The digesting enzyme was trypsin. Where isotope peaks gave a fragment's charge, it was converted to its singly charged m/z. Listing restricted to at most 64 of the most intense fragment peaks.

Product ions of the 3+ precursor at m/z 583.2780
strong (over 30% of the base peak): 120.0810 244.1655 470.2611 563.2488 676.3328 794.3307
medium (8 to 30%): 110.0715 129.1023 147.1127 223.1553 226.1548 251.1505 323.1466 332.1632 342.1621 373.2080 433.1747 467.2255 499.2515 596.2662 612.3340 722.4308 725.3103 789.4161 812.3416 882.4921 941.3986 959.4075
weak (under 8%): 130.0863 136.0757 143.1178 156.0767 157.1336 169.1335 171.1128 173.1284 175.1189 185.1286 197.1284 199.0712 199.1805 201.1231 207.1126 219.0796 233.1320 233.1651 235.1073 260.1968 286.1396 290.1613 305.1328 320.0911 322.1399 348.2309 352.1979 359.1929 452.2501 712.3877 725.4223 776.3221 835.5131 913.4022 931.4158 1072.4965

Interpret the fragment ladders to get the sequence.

The 3+ precursor ion, m/z 583.2780, has neutral mass 1746.812 Da.

y-ion series, C-terminus onward, starting at 19.018 (water plus a proton):
y1 147.1127: +128.0949 = K
y2 244.1655: +97.0528 = P
y3 359.1929: +115.0274 = D
y5 563.2488: +204.0559 = a gap, perhaps G + M(+15.99)
y6 676.3328: +113.0840 = L/I
y7 789.4161: +113.0833 = L/I
Difference between MH+ and the last y ion: 958.40 = a stretch of undetermined residues

Starting from a proton (1.007), the b series reads from the N-terminus:
b2 251.1505: +250.1432 = a gap, perhaps H + L/I
b3 352.1979: +101.0474 = T
b4 467.2255: +115.0276 = D
b5 596.2662: +129.0407 = E
b6 725.3103: +129.0441 = E
b7 812.3416: +87.0313 = S
b8 959.4075: +147.0659 = F
b9 1072.4965: +113.0890 = L/I

Putting the steps together: [250.1432 Da]TDEESFLL[204.0559 Da]DPK. This is not a full sequence. Read L as L or I.

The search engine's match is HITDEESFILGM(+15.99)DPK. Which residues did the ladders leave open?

250.1432: HI, 250.143 by calculation
204.0559: GM(+15.99), 204.057 by calculation
Calculated mass 1746.813 Da; observed 1746.812 Da.

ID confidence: secure
Peak identities: 147.1127: y1 | 244.1655: y2 | 359.1929: y3 | 563.2488: y5 | 676.3328: y6 | 789.4161: y7 | 251.1505: b2 | 352.1979: b3 | 467.2255: b4 | 596.2662: b5 | 725.3103: b6 | 812.3416: b7 | 959.4075: b8 | 1072.4965: b9 | 129.1023: y1-H2O | 130.0863: y1-NH3 | 226.1548: y2-H2O | 342.1621: y3-NH3 | 499.2515: y5-CH4SO | 612.3340: y6-CH4SO | 725.4223: y7-CH4SO | 794.3307: b7-H2O | 941.3986: b8-H2O | 223.1553: a2 | 931.4158: a8 | 143.1178: int. LG-CO | 171.1128: int. LG | 207.1126: int. SF-CO | 235.1073: int. SF | 320.0911: int. GM(+15.99)D | 433.1747: int. LGM(+15.99)D | 110.0715: Imm-H | 120.0810: Imm-F